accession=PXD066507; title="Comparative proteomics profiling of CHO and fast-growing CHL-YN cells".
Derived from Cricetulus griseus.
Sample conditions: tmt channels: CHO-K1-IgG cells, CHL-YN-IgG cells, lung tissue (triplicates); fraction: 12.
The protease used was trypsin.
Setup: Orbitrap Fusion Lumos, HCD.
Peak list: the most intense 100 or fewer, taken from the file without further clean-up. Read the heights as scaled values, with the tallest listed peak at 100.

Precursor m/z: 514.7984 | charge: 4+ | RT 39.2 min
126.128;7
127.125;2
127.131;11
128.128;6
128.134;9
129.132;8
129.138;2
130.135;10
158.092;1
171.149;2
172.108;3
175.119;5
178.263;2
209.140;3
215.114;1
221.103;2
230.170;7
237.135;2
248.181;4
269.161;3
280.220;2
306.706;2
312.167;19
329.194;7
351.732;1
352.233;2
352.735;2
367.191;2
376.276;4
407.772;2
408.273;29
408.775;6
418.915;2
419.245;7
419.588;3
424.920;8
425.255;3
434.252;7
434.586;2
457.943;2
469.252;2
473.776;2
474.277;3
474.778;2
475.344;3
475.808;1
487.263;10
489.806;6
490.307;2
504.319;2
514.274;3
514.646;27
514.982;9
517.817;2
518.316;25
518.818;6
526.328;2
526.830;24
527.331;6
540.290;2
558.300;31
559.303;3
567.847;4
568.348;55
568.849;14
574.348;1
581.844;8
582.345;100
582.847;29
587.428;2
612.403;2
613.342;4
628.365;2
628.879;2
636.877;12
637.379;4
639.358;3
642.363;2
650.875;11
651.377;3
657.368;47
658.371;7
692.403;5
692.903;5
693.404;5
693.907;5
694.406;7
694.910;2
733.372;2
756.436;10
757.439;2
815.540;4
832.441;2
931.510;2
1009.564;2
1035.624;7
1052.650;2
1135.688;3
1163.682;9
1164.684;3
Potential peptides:
- (tmt)-K(tmt)LDYGQHVVAGTPGR (99%)
Molecular formula: C86[13C]8H152N24[15N]2O25; Theoretical neutral mass: 2055.1631 Da; Error: +0.7 ppm; Intensity explained: 62%; Backbone bonds with an ion: 11 of 14; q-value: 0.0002; Order taken from the database: L2-D3, G11-T12, P13-G14
Ion assignments:
| m/z | ion |
|---|---|
| 175.119 | y1 |
| 329.194 | y3 |
| 487.263 | y5 |
| 558.300 | y6 |
| 657.368 | y7 |
| 756.436 | y8 |
| 587.428 | b1 |
| 815.540 | b3 |
| 408.273 | b3 2+ |
| 489.806 | b4 2+ |
| 1035.624 | b5 |
| 518.316 | b5 2+ |
| 1163.682 | b6 |
| 582.345 | b6 2+ |
| 650.875 | b7 2+ |
| 434.252 | b7 3+ |
| 158.092 | y1-NH3 |
| 215.114 | y2-NH3 |
| 312.167 | y3-NH3 |
| 469.252 | y5-H2O |
| 540.290 | y6-H2O |
| 639.358 | y7-H2O |
| 642.363 | b7-NH3 2+ |
| 1135.688 | a6 |
| 209.140 | internal HV-CO |
| 237.135 | internal HV |
| 230.170 | whole tag |
| 126.128 | reporter |
| 127.125 | reporter |
| 127.131 | reporter |
| 128.128 | reporter |
| 128.134 | reporter |
| 129.132 | reporter |
| 129.138 | reporter |
| 130.135 | reporter |
| 408.775 | b3 2+ iso1 |
| 434.586 | b7 3+ iso1 |
| 490.307 | b4 2+ iso1 |
| 518.818 | b5 2+ iso1 |
| 559.303 | y6 iso1 |
| 582.847 | b6 2+ iso1 |
| 651.377 | b7 2+ iso1 |
| 658.371 | y7 iso1 |
| 757.439 | y8 iso1 |
| 1164.684 | b6 iso1 |